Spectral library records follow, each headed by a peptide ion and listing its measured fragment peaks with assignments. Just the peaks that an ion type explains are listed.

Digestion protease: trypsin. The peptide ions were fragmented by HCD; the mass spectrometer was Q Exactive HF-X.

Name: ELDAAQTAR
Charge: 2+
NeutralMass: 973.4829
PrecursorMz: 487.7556
ms2:
- [732.373, 100.0, "y7"]
- [617.344, 42.7, "y6"]
- [546.308, 83.3, "y5"]
- [475.267, 58.9, "y4"]
- [411.193, 25.6, "b4-H2O"]
- [347.207, 36.3, "y3"]
- [340.156, 50.8, "b3-H2O"]
- [258.112, 23.9, "internal DAA"]
- [225.127, 42.0, "b2-H2O"]
- [215.142, 87.7, "a2"]
- [175.122, 22.4, "y1"]
- [102.057, 31.9, "a1"]
- [101.073, 51.2, "imm Q"]
Confidence in the match: 99%

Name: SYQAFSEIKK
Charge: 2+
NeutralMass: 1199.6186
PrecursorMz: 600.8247
ms2:
- [950.542, 26.0, "y8"]
- [933.515, 17.2, "y8-NH3"]
- [822.482, 43.9, "y7"]
- [751.446, 24.1, "y6"]
- [604.375, 12.7, "y5"]
- [475.774, 5.9, "y8^2"]
- [467.264, 23.6, "y8-NH3^2"]
- [466.770, 20.9, "y8-H2O^2"]
- [450.203, 6.1, "b4"]
- [388.295, 7.8, "y3"]
- [379.166, 13.6, "b3"]
- [292.132, 4.3, "internal YQ"]
- [275.211, 12.0, "y2"]
- [251.105, 19.2, "b2"]
- [242.190, 4.2, "internal IK"]
- [223.111, 100.0, "a2"]
- [147.115, 9.9, "y1"]
- [136.077, 10.5, "imm Y"]
- [130.089, 4.4, "y1-NH3"]
- [129.104, 30.9, "y1-H2O"]
- [120.083, 4.4, "imm F"]
- [101.073, 25.0, "imm Q"]
Confidence in the match: 99%

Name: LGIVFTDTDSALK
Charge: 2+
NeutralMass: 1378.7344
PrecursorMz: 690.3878
ms2:
- [1096.566, 46.4, "y10"]
- [997.497, 100.0, "y9"]
- [979.488, 8.1, "y9-H2O"]
- [850.427, 51.7, "y8"]
- [749.377, 18.2, "y7"]
- [634.352, 14.1, "y6"]
- [418.271, 13.2, "y4"]
- [383.271, 9.6, "b4"]
- [355.275, 17.3, "a4"]
- [284.201, 79.2, "b3"]
- [213.163, 11.6, "internal IV"]
- [185.167, 20.2, "internal IV-CO"]
- [171.115, 17.3, "b2"]
- [147.115, 14.7, "y1"]
- [129.104, 13.2, "y1-H2O"]
- [120.083, 27.5, "imm F"]
Confidence in the match: 99%